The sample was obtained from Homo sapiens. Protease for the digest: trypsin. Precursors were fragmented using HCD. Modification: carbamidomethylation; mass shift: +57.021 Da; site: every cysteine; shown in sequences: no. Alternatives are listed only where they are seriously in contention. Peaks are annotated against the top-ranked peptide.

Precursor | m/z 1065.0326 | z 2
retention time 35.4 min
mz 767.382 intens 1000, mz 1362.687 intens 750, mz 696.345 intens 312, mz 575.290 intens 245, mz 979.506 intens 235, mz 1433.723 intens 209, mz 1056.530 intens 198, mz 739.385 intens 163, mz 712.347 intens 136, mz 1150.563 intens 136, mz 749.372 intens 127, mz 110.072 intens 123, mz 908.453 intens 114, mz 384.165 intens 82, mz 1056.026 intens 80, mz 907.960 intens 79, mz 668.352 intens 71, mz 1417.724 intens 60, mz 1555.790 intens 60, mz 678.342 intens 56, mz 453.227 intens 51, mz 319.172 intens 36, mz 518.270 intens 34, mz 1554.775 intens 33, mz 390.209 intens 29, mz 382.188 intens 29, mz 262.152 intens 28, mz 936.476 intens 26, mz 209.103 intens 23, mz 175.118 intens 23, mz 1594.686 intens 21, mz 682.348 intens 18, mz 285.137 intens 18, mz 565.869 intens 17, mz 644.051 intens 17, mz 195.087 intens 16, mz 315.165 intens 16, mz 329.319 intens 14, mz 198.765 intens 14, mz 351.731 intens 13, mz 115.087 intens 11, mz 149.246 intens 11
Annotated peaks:
y1 +R	175.118
y2 +S	262.152
y3 +G	319.172
y4 +A	390.209
y6 +GA	518.270
y7 +G	575.290
y8 +H	712.347
y11 +PGL	979.506
y15	1362.687
y16 +A	1433.723
y19++ +PFH	907.960
b4	315.165
b7 +PFH	696.345
b8 +A	767.382
b12	1150.563
b15 +PGL	1417.724
b16 +H	1554.775
b7-H2O	678.342
b8-H2O	749.372
a7	668.352
a8	739.385
parent-H2O++	1056.026
parent-NH3++	1056.530
int(HG)	195.087
int(HA)	209.103
int(FH)	285.137
int(PFH)	382.188
int(PFHA)	453.227
Imm-H	110.072
b16 iso1	1555.790
Ranked matches:
1. GGLSPFHAPAQSPGLHGGAAGSR (0.99)
Modified residues: none
Molecular formula: C92H141N31O28
Intensity explained: 92%
Organism: Homo sapiens
Precursor neutral mass: 2128.051 Da
Residues the ladder does not order: G1-S4, P5-H7, P9-S12, P13-L15, G18-A19